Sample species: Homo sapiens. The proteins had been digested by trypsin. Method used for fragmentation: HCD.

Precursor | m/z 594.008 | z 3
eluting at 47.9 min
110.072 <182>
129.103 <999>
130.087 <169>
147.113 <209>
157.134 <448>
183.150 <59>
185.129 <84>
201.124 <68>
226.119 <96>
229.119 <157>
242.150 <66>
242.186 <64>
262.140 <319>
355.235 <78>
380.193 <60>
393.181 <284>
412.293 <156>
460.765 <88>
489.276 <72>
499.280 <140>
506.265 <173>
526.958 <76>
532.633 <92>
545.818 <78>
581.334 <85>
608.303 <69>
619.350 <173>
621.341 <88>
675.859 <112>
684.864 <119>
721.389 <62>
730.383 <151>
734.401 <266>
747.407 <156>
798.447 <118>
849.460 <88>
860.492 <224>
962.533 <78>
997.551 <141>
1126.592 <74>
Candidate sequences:
1) ALKVEIEHLQLLMDK	99%
Modifications: none | Formula: C80H138N20O23S | Share of listed intensity explained: 88% | Backbone bonds with an ion: 12 of 14 | Source protein: Kinesin-like protein KIF6 (KIF6, Q6ZMV9) | Precursor neutral mass: 1779.002 Da
Peak annotations:
110.072 <182> <imm H>
129.103 <999> <y1-H2O>
130.087 <169> <y1-NH3>
147.113 <209> <y1>
157.134 <448> <a2>
183.150 <59> <?>
185.129 <84> <b2>
201.124 <68> <internal VE-CO>
226.119 <96> <?>
229.119 <157> <internal VE>
242.150 <66> <internal LQ>
242.186 <64> <internal LK>
262.140 <319> <y2>
355.235 <78> <internal LQL>
380.193 <60> <internal IEH>
393.181 <284> <y3>
412.293 <156> <b4>
460.765 <88> <b8^2>
489.276 <72> <?>
499.280 <140> <y8^2>
506.265 <173> <y4>
526.958 <76> <?>
532.633 <92> <y13^3>
545.818 <78> <?>
581.334 <85> <b10^2>
608.303 <69> <?>
619.350 <173> <y5>
621.341 <88> <?>
675.859 <112> <y11-H2O^2>
684.864 <119> <y11^2>
721.389 <62> <?>
730.383 <151> <y6-NH3>
734.401 <266> <y12^2>
747.407 <156> <y6>
798.447 <118> <y13^2>
849.460 <88> <?>
860.492 <224> <y7>
962.533 <78> <?>
997.551 <141> <y8>
1126.592 <74> <y9>